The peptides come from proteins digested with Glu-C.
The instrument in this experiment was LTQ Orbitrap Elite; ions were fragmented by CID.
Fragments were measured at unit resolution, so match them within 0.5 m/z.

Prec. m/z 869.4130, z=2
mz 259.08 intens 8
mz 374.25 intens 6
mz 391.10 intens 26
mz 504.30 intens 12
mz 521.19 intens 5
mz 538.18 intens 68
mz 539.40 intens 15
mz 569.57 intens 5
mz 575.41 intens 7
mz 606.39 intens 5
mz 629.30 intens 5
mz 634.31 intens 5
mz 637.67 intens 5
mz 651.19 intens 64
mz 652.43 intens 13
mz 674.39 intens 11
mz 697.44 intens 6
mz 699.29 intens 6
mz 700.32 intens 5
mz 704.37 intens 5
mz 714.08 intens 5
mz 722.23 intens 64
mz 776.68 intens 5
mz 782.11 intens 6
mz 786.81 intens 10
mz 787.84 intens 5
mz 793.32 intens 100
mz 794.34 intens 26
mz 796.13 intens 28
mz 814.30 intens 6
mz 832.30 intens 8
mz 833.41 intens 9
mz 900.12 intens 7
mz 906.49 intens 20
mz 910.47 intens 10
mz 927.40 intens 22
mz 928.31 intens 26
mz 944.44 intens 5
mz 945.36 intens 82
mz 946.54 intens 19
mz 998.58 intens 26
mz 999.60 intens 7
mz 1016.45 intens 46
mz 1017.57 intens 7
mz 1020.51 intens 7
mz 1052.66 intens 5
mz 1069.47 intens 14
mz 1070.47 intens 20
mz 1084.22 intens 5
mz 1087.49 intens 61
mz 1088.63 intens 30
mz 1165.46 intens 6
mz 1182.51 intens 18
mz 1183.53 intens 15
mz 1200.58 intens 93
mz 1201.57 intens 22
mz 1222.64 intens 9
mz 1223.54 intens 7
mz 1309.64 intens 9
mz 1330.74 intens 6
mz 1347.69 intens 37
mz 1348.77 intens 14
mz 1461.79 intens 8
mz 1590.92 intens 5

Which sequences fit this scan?
1. LDSLSSDNIAALFNEE 99%

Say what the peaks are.
391.10 -> y3+ +NEE; 538.18 -> y4+ +F; 651.19 -> y5+ +L; 722.23 -> y6+ +A; 793.32 -> y7+ +A; 906.49 -> y8+ +I; 1020.51 -> y9+ +N; 1222.64 -> y11+ +SD; 1309.64 -> y12+ +S; 832.30 -> b8+; 945.36 -> b9+ +I; 1016.45 -> b10+ +A; 1087.49 -> b11+ +A; 1200.58 -> b12+ +L; 1347.69 -> b13+ +F; 1461.79 -> b14+ +N; 1590.92 -> b15+ +E; 259.08 -> y2-H2O+; 521.19 -> y4-NH3+; 634.31 -> y5-NH3+; 704.37 -> y6-H2O+; 814.30 -> b8-H2O+; 927.40 -> b9-H2O+; 928.31 -> b9-NH3+; 998.58 -> b10-H2O+; 1069.47 -> b11-H2O+; 1070.47 -> b11-NH3+; 1182.51 -> b12-H2O+; 1330.74 -> b13-NH3+; 575.41 -> a6+; 794.34 -> y7+ isotope; 946.54 -> b9+ isotope; 999.60 -> b10-H2O+ isotope; 1017.57 -> b10+ isotope; 1088.63 -> b11+ isotope; 1201.57 -> b12+ isotope; 1223.54 -> y11+ isotope; 1348.77 -> b13+ isotope

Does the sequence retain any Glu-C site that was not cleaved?
After E15; 1 in total.